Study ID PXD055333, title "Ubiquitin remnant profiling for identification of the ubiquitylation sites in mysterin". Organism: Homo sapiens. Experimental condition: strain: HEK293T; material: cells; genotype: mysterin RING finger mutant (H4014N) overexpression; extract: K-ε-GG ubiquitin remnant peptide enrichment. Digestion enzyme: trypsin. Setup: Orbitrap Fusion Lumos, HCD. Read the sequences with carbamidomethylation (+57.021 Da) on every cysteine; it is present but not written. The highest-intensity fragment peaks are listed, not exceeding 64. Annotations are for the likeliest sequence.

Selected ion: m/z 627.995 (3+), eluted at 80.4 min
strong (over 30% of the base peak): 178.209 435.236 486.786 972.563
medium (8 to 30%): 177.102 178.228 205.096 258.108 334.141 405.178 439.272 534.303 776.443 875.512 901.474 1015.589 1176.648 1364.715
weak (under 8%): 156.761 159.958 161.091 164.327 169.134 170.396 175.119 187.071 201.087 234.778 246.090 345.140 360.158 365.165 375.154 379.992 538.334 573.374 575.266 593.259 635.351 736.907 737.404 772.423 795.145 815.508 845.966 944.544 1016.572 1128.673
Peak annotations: 175.12 is y1+, 435.24 is y3+, 534.30 is y4+, 776.44 is y5+, 875.51 is y6+, 972.56 is y7+, 486.79 is y7++, 1176.65 is y9+, 1364.72 is y11+, 205.10 is b2+, 334.14 is b3+, 405.18 is b4+, 177.10 is a2+, 187.07 is internal GE, 201.09 is internal EA, 246.09 is internal GMG, 258.11 is internal GEA, 538.33 is internal PVK(gg)V
Proposed sequence: FGEAIGMGFPVK(gg)VPYR
Probability correct: 99%
Modified residues: a diglycine remnant of ubiquitin on K12 | Share of listed intensity explained: 64% | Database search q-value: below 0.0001 | Source protein: General transcription factor II-I (GTF2I, P78347) | Residues: 880-895 | Species: Homo sapiens | Neutral mass: 1880.963 Da